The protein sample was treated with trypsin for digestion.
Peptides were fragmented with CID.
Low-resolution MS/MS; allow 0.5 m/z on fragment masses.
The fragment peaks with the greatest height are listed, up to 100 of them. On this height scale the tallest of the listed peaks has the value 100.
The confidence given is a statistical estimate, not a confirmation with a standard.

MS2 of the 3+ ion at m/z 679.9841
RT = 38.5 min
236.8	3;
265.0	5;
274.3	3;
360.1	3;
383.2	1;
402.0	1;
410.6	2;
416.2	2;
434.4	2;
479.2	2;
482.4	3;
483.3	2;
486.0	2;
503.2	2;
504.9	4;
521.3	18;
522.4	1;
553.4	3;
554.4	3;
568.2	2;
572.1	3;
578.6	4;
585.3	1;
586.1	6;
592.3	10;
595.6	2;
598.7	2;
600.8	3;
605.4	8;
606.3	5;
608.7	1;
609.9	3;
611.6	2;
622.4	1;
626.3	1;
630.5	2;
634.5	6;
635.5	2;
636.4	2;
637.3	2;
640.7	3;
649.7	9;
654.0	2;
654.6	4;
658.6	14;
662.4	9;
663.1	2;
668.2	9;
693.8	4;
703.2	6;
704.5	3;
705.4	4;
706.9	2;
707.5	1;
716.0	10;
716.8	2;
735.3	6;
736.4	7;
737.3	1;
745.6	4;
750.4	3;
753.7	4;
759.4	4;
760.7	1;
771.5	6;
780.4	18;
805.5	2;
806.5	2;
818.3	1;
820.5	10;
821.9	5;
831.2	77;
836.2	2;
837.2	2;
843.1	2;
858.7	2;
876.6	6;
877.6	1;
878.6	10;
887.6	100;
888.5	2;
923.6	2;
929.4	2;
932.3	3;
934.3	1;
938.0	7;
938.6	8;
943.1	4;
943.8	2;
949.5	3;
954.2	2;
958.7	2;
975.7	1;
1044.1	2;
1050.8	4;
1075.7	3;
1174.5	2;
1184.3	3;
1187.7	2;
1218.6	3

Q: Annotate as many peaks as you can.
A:
274.3  y2
434.4  y3
521.3  y4
634.5  y5
820.5  y6
949.5  y7
658.6  y10++
716.0  y11++
780.4  y12++
831.2  y13++
887.6  y14++
592.3  y14+++
938.0  y15++
479.2  b4
1218.6  b10
609.9  b10++
878.6  y14-H2O++
705.4  b6-H2O
649.7  y10-H2O++ or y10-NH3++
522.4  y4 M+1
635.5  y5 M+1

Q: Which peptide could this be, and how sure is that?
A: YTITEDQHTEWISC(cam)VR (confident)

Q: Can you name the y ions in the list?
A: y2, y3, y4, y5, y6, y7, y10, y11, y12, y13, y14 and y15.

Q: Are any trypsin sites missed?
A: No, none.

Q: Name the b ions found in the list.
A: b4 and b10.

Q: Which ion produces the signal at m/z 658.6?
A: You are looking at y10++ at m/z 658.6, which corresponds to the last 10 residues (QHTEWISCVR), charge 2+.